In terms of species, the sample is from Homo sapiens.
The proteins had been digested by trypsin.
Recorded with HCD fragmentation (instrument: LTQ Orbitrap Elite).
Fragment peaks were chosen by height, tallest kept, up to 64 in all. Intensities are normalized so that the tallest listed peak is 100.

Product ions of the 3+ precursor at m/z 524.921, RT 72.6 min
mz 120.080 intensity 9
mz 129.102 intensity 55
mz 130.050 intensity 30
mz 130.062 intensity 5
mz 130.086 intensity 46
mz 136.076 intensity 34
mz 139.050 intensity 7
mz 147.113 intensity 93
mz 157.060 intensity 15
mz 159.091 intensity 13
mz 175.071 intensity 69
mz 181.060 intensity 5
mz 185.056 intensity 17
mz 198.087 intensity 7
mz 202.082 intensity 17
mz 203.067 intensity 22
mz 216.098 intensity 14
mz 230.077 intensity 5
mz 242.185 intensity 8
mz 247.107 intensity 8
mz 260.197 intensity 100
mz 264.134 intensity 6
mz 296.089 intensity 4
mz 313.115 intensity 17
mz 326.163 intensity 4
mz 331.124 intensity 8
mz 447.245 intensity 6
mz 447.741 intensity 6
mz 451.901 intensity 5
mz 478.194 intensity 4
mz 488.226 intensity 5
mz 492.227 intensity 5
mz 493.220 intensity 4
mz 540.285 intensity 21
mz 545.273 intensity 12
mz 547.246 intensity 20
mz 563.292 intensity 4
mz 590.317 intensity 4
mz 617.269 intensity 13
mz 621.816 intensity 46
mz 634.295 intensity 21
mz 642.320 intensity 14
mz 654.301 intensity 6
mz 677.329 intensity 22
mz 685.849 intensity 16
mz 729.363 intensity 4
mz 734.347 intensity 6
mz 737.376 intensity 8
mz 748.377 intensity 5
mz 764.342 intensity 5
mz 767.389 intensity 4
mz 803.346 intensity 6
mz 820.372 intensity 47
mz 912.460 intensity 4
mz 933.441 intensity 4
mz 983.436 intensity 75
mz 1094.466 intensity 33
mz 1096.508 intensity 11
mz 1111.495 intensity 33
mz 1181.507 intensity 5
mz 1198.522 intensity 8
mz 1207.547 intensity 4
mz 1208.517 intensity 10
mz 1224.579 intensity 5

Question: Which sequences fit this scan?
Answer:
  DSQYWRFTNDIK: almost certain, 99%

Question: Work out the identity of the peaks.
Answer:
* 120.080 = F immonium
* 129.102 = y1-H2O+
* 130.086 = y1-NH3+
* 136.076 = Y immonium
* 147.113 = y1+
* 159.091 = W immonium
* 175.071 = a2+
* 185.056 = b2-H2O+
* 198.087 = int SQ-H2O
* 202.082 = int ND-CO
* 203.067 = b2+
* 216.098 = int SQ
* 230.077 = int ND
* 242.185 = y2-H2O+
* 260.197 = y2+
* 313.115 = b3-H2O+
* 331.124 = b3+
* 447.245 = y7++
* 478.194 = int FTND
* 492.227 = b7++
* 540.285 = y8++
* 590.317 = y5+
* 621.816 = y9++
* 677.329 = y10-NH3++
* 685.849 = y10++
* 729.363 = y11++
* 737.376 = y6+
* 983.436 = b7+
* 1181.507 = b9-NH3+
* 1198.522 = b9+

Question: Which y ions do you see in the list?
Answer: y1, y2, y5, y6, y7, y8, y9, y10 and y11.

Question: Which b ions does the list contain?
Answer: b2, b3, b7 and b9.